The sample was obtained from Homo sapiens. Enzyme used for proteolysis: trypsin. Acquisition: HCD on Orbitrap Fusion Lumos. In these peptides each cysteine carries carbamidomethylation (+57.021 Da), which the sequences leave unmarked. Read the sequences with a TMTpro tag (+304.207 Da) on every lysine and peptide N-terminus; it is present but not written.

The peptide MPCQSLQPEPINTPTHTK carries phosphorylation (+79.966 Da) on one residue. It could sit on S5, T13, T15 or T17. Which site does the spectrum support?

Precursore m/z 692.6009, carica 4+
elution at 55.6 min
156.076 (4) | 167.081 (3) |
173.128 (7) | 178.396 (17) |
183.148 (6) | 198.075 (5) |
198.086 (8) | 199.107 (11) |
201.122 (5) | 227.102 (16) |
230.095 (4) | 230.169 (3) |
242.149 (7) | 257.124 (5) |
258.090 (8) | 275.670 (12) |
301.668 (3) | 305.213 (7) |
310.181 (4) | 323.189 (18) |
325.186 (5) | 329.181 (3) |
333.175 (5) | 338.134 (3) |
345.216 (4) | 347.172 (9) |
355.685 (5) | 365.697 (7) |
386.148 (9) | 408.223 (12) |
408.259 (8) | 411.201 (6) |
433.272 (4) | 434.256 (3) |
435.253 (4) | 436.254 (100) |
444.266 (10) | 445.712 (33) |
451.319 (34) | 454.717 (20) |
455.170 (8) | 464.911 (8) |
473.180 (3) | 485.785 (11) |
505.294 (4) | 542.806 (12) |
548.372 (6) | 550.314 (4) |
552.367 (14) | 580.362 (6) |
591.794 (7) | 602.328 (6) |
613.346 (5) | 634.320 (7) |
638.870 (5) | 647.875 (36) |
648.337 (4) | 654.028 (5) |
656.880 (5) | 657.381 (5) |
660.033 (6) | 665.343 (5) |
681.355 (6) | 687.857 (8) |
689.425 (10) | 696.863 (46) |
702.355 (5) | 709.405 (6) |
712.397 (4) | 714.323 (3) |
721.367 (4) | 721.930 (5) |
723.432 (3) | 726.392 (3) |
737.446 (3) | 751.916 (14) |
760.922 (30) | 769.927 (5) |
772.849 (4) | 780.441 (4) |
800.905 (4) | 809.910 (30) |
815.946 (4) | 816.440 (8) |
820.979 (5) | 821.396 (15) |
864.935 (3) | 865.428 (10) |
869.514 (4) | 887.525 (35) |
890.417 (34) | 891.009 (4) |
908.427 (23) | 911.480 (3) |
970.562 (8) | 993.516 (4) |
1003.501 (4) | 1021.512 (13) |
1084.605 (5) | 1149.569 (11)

Placement on T13 fits y5 2+ at 444.266 and y5 at 887.525; placement on T15 does not. y2 at 552.367, y3 at 689.425 and y5 at 887.525 can be matched with the modification on T13, but not with it on T17. Evidence: y9 2+ at 696.863, y11 2+ at 809.910 and b5 at 908.427. Fits T13. Does not fit S5. The site is T13: MPCQSLQPEPINT[+79.9663]PTHTK.

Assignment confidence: very strong
Ions assigned:
| m/z | ion |
|---|---|
| 173.128 | int SL-CO |
| 199.107 | int PT |
| 201.122 | int SL |
| 227.102 | int PE |
| 230.095 | int PC-CO |
| 242.149 | int LQ |
| 258.090 | int PC |
| 305.213 | tag ion |
| 325.186 | int PIN |
| 329.181 | int QSL |
| 345.216 | y3 2+ |
| 386.148 | int PCQ |
| 408.259 | a1 |
| 436.254 | b1 |
| 444.266 | y5 2+ |
| 451.319 | y1 |
| 464.911 | y9 3+ |
| 473.180 | int PCQS |
| 485.785 | y6-H3PO4 2+ |
| 542.806 | y7-H3PO4 2+ |
| 552.367 | y2 |
| 591.794 | y7 2+ |
| 647.875 | y9-H3PO4 2+ |
| 648.337 | y8 2+ |
| 665.343 | a3 |
| 687.857 | y9-H2O 2+ |
| 689.425 | y3 |
| 696.863 | y9 2+ |
| 712.397 | y10-H3PO4 2+ |
| 714.323 | int PCQSLQ |
| 760.922 | y11-H3PO4 2+ |
| 800.905 | y11-H2O 2+ |
| 809.910 | y11 2+ |
| 821.396 | b4 |
| 864.935 | y12-H2O 2+ |
| 865.428 | y12-NH3 2+ |
| 869.514 | y5-H2O |
| 887.525 | y5 |
| 890.417 | b5-H2O |
| 908.427 | b5 |
| 970.562 | y6-H3PO4 |
| 993.516 | a6 |
| 1003.501 | b6-H2O |
| 1021.512 | b6 |
| 1084.605 | y7-H3PO4 |
| 1149.569 | b7 |